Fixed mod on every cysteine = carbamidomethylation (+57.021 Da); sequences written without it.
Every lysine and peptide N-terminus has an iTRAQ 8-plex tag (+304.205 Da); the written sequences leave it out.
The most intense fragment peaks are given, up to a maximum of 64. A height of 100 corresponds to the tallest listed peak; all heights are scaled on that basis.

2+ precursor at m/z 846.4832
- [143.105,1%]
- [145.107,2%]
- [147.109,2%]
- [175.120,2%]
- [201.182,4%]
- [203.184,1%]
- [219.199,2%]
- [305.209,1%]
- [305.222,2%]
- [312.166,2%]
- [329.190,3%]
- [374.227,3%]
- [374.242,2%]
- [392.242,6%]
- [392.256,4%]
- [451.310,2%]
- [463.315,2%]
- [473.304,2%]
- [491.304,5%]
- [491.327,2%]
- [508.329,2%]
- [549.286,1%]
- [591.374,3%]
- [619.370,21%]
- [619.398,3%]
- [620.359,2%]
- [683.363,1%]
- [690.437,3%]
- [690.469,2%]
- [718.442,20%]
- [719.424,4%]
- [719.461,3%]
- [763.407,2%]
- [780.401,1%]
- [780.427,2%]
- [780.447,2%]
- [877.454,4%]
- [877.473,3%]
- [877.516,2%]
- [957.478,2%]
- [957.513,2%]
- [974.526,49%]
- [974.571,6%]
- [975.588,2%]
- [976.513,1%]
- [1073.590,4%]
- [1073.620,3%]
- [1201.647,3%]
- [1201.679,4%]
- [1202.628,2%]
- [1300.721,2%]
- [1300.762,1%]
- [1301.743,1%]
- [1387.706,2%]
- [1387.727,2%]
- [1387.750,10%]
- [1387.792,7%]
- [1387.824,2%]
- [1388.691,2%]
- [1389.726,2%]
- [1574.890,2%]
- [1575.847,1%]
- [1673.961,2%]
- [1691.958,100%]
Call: SVQVPPPPAWPGR (99%)
PTMs: only the fixed ones
Theoretical neutral mass: 1690.9462 Da
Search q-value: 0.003
Measured neutral mass: 1690.952 Da
Specificity: one end was not made by the enzyme
Peak identities: 1691.958: precursor; 974.526: y9; 619.370: b3; 718.442: b4; 392.242: b1; 491.304: b2; 1073.590: y10; 877.473: y8; 1201.647: y11; 591.374: a3; 329.190: y3; 175.120: y1; 473.304: b2-H2O; 957.478: y9-NH3; 1300.721: y12; 780.427: y7; 463.315: a2; 312.166: y3-NH3; 549.286: internal PPPAW; 683.363: y6

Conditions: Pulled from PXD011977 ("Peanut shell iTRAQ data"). The biological source of the sample is Arachis hypogaea. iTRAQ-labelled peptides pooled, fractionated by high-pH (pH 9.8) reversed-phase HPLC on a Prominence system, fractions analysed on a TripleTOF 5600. Sample conditions: run type: fraction series; material: shell; extract: high-pH reversed-phase peptide fraction; itraq channels: mixed treatment conditions. Proteolysis was carried out with trypsin. Tandem mass spectra were obtained on TripleTOF 5600.